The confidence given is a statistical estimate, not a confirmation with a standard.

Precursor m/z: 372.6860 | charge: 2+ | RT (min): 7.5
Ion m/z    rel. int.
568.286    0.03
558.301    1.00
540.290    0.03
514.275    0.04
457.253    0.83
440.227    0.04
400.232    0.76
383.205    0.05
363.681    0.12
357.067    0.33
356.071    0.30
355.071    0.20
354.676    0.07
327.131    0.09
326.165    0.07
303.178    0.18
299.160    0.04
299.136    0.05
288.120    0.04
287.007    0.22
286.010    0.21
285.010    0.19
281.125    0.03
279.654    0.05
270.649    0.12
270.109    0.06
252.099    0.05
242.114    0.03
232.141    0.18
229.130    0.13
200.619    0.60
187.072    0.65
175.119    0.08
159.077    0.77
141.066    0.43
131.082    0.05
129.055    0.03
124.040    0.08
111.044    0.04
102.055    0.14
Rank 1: GETGPAGR [0.99]
Formula: C29H49N11O12; Theoretical neutral mass: 743.3562 Da; Matched intensity: 70%; Cleavages seen: 6 of 7; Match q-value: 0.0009; Measured neutral mass: 743.357 Da
Peak annotations:
102.055  imm E
159.077  a2
175.119  y1
187.072  b2
200.619  y4(2+)
229.130  y5(2+)
232.141  y2
270.109  b3-18
270.649  y6-18(2+)
279.654  y6(2+)
288.120  b3
303.178  y3
327.131  b4-18
363.681  prec-18(2+)
383.205  y4-17
400.232  y4
440.227  y5-17
457.253  y5
540.290  y6-18
558.301  y6

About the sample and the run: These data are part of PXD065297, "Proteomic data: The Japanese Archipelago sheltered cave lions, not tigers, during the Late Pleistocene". Large felid subfossils from the Japanese Archipelago, long assumed to be tigers, were examined by ancient DNA, palaeoproteomics and radiocarbon dating to resolve their identity. Palaeoproteomics checked ancient bone peptides for lion- or tiger-diagnostic variants, using reference proteomes generated from bones of a modern museum lion and tiger; these runs are the modern reference specimens. Sample details: organism: Panthera leo; material: bone; setting: modern museum specimen; extract: ammonium bicarbonate extraction, trypsin digestion. Proteins were digested with trypsin. Measured on Orbitrap Exploris 480 (HCD).